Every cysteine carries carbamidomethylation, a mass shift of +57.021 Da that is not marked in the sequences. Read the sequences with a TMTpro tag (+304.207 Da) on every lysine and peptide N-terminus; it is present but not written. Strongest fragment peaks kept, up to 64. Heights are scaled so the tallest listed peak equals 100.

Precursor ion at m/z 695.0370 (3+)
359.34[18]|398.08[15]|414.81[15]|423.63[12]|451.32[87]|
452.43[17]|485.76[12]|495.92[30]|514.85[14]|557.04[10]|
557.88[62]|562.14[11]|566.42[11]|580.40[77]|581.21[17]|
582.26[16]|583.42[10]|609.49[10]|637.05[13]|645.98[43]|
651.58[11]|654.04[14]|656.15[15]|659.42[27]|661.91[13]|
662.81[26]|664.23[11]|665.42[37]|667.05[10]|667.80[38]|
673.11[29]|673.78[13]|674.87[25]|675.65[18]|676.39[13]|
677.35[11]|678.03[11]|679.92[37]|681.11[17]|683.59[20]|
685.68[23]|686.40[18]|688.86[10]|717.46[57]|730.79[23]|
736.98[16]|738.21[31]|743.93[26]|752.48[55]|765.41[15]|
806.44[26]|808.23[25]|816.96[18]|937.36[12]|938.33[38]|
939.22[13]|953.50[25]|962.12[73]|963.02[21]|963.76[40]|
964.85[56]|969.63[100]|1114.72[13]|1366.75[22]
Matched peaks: 969.63 b6; 451.32 y1; 580.40 y2; 557.88 y7 2+; 717.46 y3; 752.48 b11 2+; 667.80 y9 2+; 806.44 b5; 674.87 b10-H2O 2+; 1366.75 b10; 816.96 b12 2+; 359.34 y3 2+; 452.43 y1 iso1; 581.21 y2 iso1; 1114.72 y7
Peptide call: S[Formyl]LSEGYPTAQHEK
Match probability: 45%
Runners-up: SLS[Formyl]EGYPTAQHEK - 45%
Localization is not certain.
From protein: Very long-chain specific acyl-CoA dehydrogenase, mitochondrial (Acadvl, P50544); Position in protein: 589-601; Species: Mus musculus; Precursor neutral mass: 2082.089 Da

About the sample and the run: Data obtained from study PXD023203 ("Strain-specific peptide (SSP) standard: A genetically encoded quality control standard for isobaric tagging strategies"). Biological source: Mus musculus. The sample: material: liver; mixed channels: liver from 8 mouse strains (129S1/SvImJ, A/J, C57BL/6J, CAST/EiJ, NOD/ShiLtJ, NZO/HlLtJ, PWK/PhJ, WSB/EiJ). The proteins had been digested by trypsin. Run on Orbitrap Eclipse, fragmented with CID. Fragment masses are of low resolution, good to about 0.5 m/z.